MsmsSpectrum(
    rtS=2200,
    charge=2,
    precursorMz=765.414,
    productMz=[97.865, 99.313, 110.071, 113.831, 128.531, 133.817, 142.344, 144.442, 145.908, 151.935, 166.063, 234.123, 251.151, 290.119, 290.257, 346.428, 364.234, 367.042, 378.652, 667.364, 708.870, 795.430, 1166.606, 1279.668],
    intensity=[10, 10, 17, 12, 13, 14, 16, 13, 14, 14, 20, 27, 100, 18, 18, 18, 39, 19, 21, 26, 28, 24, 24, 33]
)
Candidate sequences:
- IHLEEIQVQHQR: 90%
Share of listed intensity explained: 53% | Bond coverage: 5 of 11 | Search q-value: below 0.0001 | Source protein: Coiled-coil domain-containing protein 77 (CCDC77, Q9BR77) | Neutral mass: 1528.813 Da
Assignments: 110.071 H immonium, 251.151 b2, 364.234 b3, 667.364 y5, 708.870 y11++, 795.430 y6, 1166.606 y9, 1279.668 y10

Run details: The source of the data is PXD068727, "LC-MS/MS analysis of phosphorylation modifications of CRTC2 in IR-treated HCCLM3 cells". Species of origin: Homo sapiens. Experimental condition: strain: HCCLM3; material: cells; treatment: ionizing irradiation; extract: CRTC2 pull-down, tryptic digest. The protease here was trypsin. How were the spectra acquired? On Orbitrap Eclipse, using HCD.